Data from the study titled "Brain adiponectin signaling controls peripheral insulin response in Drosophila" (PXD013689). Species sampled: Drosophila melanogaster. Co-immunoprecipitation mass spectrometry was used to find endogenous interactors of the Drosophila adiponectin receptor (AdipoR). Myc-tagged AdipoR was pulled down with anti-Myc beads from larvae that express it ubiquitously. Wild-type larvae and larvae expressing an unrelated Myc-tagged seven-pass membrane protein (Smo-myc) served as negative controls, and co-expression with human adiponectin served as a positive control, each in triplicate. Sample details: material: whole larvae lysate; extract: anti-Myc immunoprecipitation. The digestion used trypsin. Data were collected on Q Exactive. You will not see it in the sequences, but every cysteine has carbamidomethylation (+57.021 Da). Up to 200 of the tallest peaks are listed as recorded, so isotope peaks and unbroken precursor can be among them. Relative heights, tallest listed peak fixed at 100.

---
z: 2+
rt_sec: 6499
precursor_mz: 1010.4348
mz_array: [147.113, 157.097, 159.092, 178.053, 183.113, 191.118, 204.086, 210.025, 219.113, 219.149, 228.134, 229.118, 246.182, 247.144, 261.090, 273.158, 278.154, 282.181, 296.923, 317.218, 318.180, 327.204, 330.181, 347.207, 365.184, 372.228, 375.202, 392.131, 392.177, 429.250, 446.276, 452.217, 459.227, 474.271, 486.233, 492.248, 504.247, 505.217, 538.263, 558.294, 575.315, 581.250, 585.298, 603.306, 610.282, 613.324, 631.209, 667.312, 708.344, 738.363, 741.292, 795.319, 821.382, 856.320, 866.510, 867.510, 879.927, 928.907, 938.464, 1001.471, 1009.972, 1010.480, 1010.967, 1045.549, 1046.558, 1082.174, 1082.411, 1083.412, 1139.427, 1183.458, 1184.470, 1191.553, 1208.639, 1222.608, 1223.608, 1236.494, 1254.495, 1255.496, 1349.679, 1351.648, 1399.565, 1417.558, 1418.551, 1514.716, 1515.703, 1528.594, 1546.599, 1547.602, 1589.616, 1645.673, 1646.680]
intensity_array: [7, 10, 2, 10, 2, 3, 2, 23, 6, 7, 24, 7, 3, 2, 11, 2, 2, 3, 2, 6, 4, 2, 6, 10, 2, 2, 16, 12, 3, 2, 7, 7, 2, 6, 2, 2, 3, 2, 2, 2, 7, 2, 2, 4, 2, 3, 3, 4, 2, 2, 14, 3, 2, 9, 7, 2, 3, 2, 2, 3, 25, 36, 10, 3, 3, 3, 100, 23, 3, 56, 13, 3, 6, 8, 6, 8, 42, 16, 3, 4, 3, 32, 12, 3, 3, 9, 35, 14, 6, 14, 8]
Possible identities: {"GVAFVEYATPEDCESAM(ox)K": 0.99}
PTMs: oxidation on M17
Theoretical neutral mass: 2018.8601 Da
Bond coverage: 13 of 17
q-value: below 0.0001
Protein: LD23870p (RnpS1, Q9VHC0)
Residues: 262-279
Measured neutral mass: 2018.855 Da
Fragment ions: y9 (1082.411) | y10 (1183.458) | y11 (1254.495) | y13 (1546.599) | y12 (1417.558) | b3 (228.134) | y9 isotope (1083.412) | y11 isotope (1255.496) | b4 (375.202) | y14 (1645.673) | y13 isotope (1547.602) | y6 (741.292) | y10 isotope (1184.470) | y12 isotope (1418.551) | b2 (157.097) | a4 (347.207) | y13-H2O (1528.594) | y7 (856.320) | y11-H2O (1236.494) | y14 isotope (1646.680) | internal VE (229.118) | internal FV-CO (219.149) | y1 (147.113) | y4 (452.217) | a5 (446.276) | b5 (474.271) | internal AF (219.113) | internal VAF (318.180) | internal AF-CO (191.118) | internal FV (247.144) | b9 (938.464) | y3 (365.184) | b6-H2O (585.298)